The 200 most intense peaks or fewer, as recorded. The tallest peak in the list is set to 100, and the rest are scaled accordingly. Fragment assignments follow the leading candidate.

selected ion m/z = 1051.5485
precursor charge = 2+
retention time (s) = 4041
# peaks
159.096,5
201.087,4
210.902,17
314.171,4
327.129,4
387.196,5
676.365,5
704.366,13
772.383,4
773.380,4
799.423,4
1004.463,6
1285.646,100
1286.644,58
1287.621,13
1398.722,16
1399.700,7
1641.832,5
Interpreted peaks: 201.087 [b2]; 314.171 [b3]; 387.196 [y3]; 676.365 [a7]; 704.366 [b7]; 772.383 [y6]; 799.423 [b8-H2O]; 1004.463 [y8]; 1285.646 [y11]; 1286.644 [y11 isotope]; 1398.722 [y12]; 1641.832 [y15]
Likeliest peptide: AEIFSGVIPALMTPC[+57.0215]KPDR, highly likely, 90%
Mods: carbamidomethylation on C15 | Elemental formula: C93H152N24O27S2 | Intensity explained: 82%

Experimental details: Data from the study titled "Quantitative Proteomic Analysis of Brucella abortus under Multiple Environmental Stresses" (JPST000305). Species: Brucella abortus. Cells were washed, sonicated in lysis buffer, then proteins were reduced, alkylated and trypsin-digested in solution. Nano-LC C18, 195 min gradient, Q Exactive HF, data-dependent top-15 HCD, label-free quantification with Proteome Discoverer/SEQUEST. For digestion, trypsin was used.